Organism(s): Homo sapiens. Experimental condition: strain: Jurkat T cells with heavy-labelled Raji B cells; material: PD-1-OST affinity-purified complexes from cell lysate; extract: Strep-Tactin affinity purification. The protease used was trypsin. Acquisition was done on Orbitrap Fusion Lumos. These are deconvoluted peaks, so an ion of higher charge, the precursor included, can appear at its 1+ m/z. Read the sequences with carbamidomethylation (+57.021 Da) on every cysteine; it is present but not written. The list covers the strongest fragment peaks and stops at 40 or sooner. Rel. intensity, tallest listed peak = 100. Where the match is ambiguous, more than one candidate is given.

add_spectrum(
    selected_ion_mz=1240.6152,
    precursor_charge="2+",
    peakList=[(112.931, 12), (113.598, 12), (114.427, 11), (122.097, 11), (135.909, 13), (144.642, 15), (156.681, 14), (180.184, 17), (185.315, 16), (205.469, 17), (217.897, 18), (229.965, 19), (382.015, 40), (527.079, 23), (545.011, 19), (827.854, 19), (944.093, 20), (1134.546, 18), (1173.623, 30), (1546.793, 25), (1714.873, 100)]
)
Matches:
1. YILSDSSPAPEFPLAYLTSENR(+10) [0.60]
What each peak is:
1173.623 → y10
1546.793 → y13
1714.873 → y15